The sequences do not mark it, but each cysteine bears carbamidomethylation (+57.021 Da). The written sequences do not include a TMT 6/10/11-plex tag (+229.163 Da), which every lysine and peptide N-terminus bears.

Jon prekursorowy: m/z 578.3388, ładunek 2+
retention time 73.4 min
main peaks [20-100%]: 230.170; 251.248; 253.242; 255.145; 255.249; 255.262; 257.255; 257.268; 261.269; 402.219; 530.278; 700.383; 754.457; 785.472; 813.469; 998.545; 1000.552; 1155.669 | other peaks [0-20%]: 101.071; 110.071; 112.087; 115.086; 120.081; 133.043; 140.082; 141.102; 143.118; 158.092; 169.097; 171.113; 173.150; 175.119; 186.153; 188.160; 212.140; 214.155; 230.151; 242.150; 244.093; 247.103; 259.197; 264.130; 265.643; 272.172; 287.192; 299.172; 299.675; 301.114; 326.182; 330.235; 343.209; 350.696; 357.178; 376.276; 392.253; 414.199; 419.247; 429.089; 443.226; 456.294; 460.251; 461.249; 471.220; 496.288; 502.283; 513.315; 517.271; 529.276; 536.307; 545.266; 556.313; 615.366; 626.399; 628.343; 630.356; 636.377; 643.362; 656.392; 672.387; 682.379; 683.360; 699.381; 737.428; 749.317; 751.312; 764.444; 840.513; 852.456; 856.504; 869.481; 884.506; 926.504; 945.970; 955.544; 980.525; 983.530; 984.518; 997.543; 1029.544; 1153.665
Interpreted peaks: 101.071 = Imm-Q, 112.087 = Imm-R-NH3, 158.092 = y1-NH3, 175.119 = y1, 230.170 = cleaved tag, 242.150 = internal-GIA, 255.145 = y2-NH3, 259.197 = a1, 272.172 = y2, 287.192 = b1, 299.172 = internal-QIG, 326.182 = y3-NH3, 343.209 = y3, 357.178 = internal-DQI, 402.219 = b2, 414.199 = internal-DQIG, 456.294 = y4, 496.288 = y5-NH3, 502.283 = a3, 513.315 = y5, 530.278 = b3, 615.366 = a4, 626.399 = y6, 643.362 = b4, 672.387 = a5, 682.379 = b5-H2O, 683.360 = b5-NH3, 700.383 = b5, 737.428 = y7-NH3, 754.457 = y7, 785.472 = a6, 813.469 = b6, 852.456 = y8-NH3, 856.504 = a7, 869.481 = y8, 884.506 = b7, 1155.669 = parent
Top candidate: GDQIGIAPR [0.99]
PTMs: only the fixed ones
Monoisotopic mass: 1154.6611 Da
Precursor error: +1.7 ppm
Cleavages seen: 8 of 8
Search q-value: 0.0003

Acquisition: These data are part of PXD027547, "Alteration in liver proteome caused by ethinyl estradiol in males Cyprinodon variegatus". The biological material was derived from Cyprinodon variegatus. The protease used was trypsin. These spectra were measured on LTQ Orbitrap Elite.